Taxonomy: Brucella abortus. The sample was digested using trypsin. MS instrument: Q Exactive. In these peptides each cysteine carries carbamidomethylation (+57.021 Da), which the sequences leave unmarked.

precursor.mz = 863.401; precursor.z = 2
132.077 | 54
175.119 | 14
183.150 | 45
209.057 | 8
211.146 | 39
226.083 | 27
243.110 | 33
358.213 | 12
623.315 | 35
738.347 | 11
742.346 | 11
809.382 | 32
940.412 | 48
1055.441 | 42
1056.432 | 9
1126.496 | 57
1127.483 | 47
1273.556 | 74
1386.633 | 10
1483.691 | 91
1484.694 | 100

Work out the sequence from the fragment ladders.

Given a precursor m/z of 863.401 and a charge of 2+, the neutral mass equals 1724.787 Da.

From the C-terminus, the y series, with water plus one proton (19.018) as its origin:
y1 175.119: +156.101 = R
y? 623.315: +448.196 = an unread stretch
y? 738.347: +115.032 = D
y? 809.382: +71.035 = A
y? 940.412: +131.030 = M
y? 1055.441: +115.029 = D
y? 1126.496: +71.055 = A
y? 1273.556: +147.060 = F
y? 1386.633: +113.077 = L/I
y? 1483.691: +97.058 = P
How far from the last y ion to MH+? 242.10 = possibly N + Q (order not shown)

These steps get as far as [242.10 Da]PLFADMAD[448.196 Da]R, leaving the gaps open. Leu and Ile weigh the same, so both are written L.

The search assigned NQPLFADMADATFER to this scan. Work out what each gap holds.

242.10 Da is NQ, whose residues add up to 242.102.
448.196 Da is ATFE, whose residues add up to 448.196.
The peptide's calculated mass is 1724.783 Da.

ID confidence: near certain, 99%
Identified fragments: y1 at 175.12, y5 at 623.32, y6 at 738.35, y7 at 809.38, y8 at 940.41, y9 at 1055.44, y10 at 1126.50, y11 at 1273.56, y12 at 1386.63, y13 at 1483.69, y13++ at 742.35, b2 at 243.11, b2-NH3 at 226.08, int PL-CO at 183.15, int PL at 211.15, int PLF at 358.21, y13 13C at 1484.69